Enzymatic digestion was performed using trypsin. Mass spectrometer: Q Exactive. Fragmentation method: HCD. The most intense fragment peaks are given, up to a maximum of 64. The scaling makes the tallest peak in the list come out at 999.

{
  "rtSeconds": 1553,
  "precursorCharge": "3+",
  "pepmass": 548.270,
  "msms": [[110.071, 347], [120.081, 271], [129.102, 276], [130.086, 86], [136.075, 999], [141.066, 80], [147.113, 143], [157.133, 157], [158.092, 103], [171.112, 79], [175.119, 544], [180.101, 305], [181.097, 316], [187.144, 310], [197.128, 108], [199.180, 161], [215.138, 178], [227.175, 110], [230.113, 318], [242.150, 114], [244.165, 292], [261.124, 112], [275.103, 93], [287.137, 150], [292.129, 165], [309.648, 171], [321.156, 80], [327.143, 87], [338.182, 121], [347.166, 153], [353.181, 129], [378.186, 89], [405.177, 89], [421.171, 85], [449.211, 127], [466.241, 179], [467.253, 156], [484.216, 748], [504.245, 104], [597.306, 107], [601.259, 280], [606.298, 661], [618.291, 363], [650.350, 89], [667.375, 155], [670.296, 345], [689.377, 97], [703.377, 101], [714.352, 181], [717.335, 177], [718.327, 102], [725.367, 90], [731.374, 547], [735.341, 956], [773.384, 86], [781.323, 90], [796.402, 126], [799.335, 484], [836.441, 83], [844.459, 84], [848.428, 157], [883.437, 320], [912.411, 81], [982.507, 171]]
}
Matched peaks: {"y1": 175.12, "y2": 338.18, "y3": 466.24, "y5": 670.30, "y6": 799.34, "b3": 405.18, "b4": 504.25, "b5": 618.29, "b5++": 309.65, "b6": 731.37, "b7": 844.46, "y1-NH3": 158.09, "y2-NH3": 321.16, "y3-NH3": 449.21, "y5-CH4SO": 606.30, "y6-CH4SO": 735.34, "y6-H2O": 781.32, "y7-CH4SO": 848.43, "b5-NH3": 601.26, "b6-CH4SO": 667.38, "b6-NH3": 714.35, "a6": 703.38, "imm. Y": 136.08}
Proposed sequence: KEM[Oxidation]VNLLEGM[Oxidation]QYR, 99%
Modified residues: oxidation on M3 and oxidation on M10 | Formula: C69H115N19O23S2 | Calculated monoisotopic mass: 1641.7855 Da | Matched intensity: 49% | Bonds covered: 9 of 12 | Order not shown by the fragments: K1-M3, G9-M10